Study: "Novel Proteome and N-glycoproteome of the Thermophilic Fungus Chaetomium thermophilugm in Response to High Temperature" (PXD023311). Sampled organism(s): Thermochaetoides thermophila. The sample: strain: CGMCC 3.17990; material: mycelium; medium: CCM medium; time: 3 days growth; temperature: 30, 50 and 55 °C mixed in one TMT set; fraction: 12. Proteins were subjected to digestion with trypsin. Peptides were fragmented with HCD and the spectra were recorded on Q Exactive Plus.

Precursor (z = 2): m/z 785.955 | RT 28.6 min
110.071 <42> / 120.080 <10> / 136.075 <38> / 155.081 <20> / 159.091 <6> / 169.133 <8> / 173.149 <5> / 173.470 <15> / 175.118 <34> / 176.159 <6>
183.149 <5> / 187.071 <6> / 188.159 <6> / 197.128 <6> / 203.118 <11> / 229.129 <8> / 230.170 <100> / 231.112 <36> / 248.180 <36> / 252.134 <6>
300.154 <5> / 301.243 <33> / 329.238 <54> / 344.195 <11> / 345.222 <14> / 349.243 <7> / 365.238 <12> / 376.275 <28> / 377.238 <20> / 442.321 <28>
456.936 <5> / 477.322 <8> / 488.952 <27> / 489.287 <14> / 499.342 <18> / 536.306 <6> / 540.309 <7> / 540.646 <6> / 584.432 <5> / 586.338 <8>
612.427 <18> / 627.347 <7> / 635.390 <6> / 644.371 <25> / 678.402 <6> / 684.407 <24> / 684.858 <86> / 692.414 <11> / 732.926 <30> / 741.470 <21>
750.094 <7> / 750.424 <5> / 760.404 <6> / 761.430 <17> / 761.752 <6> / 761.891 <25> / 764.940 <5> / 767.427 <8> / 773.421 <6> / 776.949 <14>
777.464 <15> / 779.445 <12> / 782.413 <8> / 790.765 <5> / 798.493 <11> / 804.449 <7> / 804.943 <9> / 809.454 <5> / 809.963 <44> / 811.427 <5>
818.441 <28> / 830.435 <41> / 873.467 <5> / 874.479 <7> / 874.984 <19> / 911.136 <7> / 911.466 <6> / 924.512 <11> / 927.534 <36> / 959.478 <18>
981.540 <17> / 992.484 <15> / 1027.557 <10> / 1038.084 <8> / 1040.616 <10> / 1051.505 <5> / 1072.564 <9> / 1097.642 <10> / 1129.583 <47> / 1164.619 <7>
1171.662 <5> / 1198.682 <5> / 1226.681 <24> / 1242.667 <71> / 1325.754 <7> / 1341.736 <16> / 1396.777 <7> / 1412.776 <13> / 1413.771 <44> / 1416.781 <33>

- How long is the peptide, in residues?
  It contains 13 residues.

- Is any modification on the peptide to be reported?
  Yes, report a TMT 6/10/11-plex tag on the N-terminus.

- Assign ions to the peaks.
  175.118 is y1 +R; 345.222 is y3 +VA; 644.371 is y6 +LGE; 773.421 is y7 +E; 830.435 is y8 +G; 959.478 is y9 +E; 1072.564 is y10 +L; 1129.583 is y11 +G; 1242.667 is y12 +L; 329.238 is b1 +(+229.16)-V; 442.321 is b2 +L; 499.342 is b3 +G; 612.427 is b4 +L; 741.470 is b5 +E; 798.493 is b6 +G; 927.534 is b7 +E; 1040.616 is b8 +L; 1097.642 is b9 +G; 1226.681 is b10 +E; 1325.754 is b11 +V; 1396.777 is b12 +A; 229.129 is y2-NH3; 627.347 is y6-NH3; 301.243 is a1; 584.432 is a4; 1198.682 is a10; 776.949 is p-H2O²⁺; 300.154 is internal-GLE; 230.170 is intact tag

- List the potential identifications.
  (+229.16)-VLGLEGELGEVAR
Assignment confidence: high, 99%

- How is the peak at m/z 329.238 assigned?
  Ion b1 is the peak at m/z 329.238: the first residue (V), charge 1+.

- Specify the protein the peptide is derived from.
  tRNA-dihydrouridine synthase-like protein (CTHT_0053870, G0SBK2, Chaetomium thermophilum), residues 399 to 411.

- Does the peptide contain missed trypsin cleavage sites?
  None were missed.